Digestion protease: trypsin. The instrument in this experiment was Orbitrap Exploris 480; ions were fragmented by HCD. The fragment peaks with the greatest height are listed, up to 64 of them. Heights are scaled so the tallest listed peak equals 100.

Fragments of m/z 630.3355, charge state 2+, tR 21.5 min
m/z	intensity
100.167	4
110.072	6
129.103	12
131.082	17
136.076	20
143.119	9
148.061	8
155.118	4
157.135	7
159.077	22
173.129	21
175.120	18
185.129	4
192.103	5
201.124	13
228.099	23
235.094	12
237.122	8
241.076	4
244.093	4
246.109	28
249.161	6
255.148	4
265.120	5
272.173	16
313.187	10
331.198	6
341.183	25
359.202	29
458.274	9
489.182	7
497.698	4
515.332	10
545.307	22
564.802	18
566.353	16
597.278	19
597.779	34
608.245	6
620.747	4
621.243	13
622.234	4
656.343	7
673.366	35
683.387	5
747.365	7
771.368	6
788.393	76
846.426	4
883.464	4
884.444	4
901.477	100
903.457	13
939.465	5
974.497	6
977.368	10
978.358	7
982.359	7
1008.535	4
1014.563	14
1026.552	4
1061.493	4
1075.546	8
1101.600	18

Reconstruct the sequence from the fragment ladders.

The precursor, m/z 630.3355 with charge state 2+, has neutral mass 1258.656 Da.

y-ion ladder, read starting at the C-terminus, from H2O plus a proton (19.018):
y1 175.120: +156.102 = R
y2 272.173: +97.053 = P
y3 359.202: +87.029 = S
y4 458.274: +99.072 = V
y5 545.307: +87.033 = S
y6 673.366: +128.059 = Q
y7 788.393: +115.027 = D
y9 1014.563: +226.170 = possibly L/I + L/I
y10 1101.600: +87.037 = S
Beyond the last y ion, up to the whole peptide (MH+): 158.06 = possibly A + S, or G + T

Series: b; read from: N-terminus; start: a proton (1.007):
b2 159.077: +158.070 = possibly A + S, or G + T
b3 246.109: +87.032 = S

Reading, N- to C-terminus: (158.070 Da)S(226.170 Da)DQSVSPR (unresolved stretches are given as masses).

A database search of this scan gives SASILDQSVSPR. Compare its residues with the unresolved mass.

Gap 158.070 -> SA (158.069)
Gap 226.170 -> IL (226.168)
The peptide's calculated mass is 1258.652 Da.

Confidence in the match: very high
Peak annotations: 175.120 is y1; 272.173 is y2; 359.202 is y3; 458.274 is y4; 545.307 is y5; 673.366 is y6; 788.393 is y7; 1014.563 is y9; 1101.600 is y10; 159.077 is b2; 246.109 is b3; 255.148 is y2-NH3; 656.343 is y6-NH3; 771.368 is y7-NH3; 228.099 is b3-H2O; 341.183 is b4-H2O; 883.464 is b9-H2O; 884.444 is b9-NH3; 131.082 is a2; 173.129 is int. SI-CO; 201.124 is int. SI; 244.093 is int. DQ